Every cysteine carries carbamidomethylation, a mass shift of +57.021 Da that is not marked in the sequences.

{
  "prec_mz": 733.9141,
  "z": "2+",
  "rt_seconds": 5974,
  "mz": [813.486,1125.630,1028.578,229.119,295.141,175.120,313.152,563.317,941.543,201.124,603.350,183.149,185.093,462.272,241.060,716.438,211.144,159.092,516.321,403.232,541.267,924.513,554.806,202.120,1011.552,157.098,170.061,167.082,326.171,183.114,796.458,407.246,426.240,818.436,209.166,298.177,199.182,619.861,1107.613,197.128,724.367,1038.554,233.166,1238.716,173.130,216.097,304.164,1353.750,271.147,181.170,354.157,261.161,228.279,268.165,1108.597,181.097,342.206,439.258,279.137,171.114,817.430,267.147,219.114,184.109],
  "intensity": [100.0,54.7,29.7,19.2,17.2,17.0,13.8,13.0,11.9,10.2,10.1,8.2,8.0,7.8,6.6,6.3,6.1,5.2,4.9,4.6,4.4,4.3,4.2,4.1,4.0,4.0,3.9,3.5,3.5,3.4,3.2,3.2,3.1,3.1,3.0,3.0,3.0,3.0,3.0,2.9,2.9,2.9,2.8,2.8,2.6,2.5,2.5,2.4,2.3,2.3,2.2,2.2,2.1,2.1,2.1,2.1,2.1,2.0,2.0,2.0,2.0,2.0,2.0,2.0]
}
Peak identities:
175.120	y1+
304.164	y2+
403.232	y3+
516.321	y4+
603.350	y5+
716.438	y6+
813.486	y7+
407.246	y7++
941.543	y8+
1028.578	y9+
1125.630	y10+
563.317	y10++
1238.716	y11+
619.861	y11++
1353.750	y12+
229.119	b2+
342.206	b3+
439.258	b4+
796.458	y7-NH3+
924.513	y8-NH3+
462.272	y8-H2O++
1011.552	y9-NH3+
1107.613	y10-H2O+
1108.597	y10-NH3+
554.806	y10-NH3++
201.124	a2+
157.098	PS-CO internal
167.082	PS-H2O internal
183.149	LP-CO internal
185.093	PS internal
211.144	LP internal
216.097	SQ internal
295.141	PSQ-H2O internal
298.177	LPS internal
313.152	PSQ internal
326.171	DLP internal
426.240	LPSQ internal
Candidate peptides:
#1 LDLPSQPLSIVER	almost certain, 99%
Mods: none | Calculated monoisotopic mass: 1465.8140 Da | Matched intensity: 84% | Bonds covered: 12 of 12 | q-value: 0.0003 | Observed mass: 1465.814 Da

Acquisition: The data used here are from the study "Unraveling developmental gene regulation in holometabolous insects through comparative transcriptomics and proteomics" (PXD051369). Species of origin: Bombyx mori. Experimental condition: material: whole animal; time: pupa, day 3 post-pupation; stage: pupa. Enzyme: trypsin. Spectra were acquired by HCD fragmentation; the instrument was Orbitrap Exploris 480.